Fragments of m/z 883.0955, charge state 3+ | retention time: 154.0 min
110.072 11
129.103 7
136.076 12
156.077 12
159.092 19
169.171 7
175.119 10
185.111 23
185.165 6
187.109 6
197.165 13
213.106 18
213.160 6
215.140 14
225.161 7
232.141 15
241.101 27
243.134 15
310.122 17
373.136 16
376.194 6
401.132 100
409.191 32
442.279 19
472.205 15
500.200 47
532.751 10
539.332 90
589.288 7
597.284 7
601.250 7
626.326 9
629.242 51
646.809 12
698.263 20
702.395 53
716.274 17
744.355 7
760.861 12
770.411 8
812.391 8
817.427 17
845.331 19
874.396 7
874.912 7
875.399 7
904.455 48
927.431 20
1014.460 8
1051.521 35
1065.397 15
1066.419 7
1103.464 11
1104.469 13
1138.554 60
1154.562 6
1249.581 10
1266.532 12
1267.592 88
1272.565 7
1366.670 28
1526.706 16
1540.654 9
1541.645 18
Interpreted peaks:
imm(H) 110.072
y1-H2O 129.103
imm(Y) 136.076
b8^2+ 532.751
b9^2+ 589.288
b10^2+ 646.809
b12^2+ 760.861
y7 927.431
y8 1014.460
Peptide call: YHQHLQEQLDLDLSPLEYM[Oxidation]MK (0.55); YHQHLQEQLDLDLSPLEYMM[Oxidation]K (0.35)
The site of the modification is ambiguous.
Neutral mass: 2646.265 Da

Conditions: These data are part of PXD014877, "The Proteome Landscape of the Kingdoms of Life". Sample details: organism: Gallus gallus; fraction: high-pH fraction 7. The protein sample was treated with trypsin for digestion. Note that the data were acquired on Q Exactive with HCD fragmentation.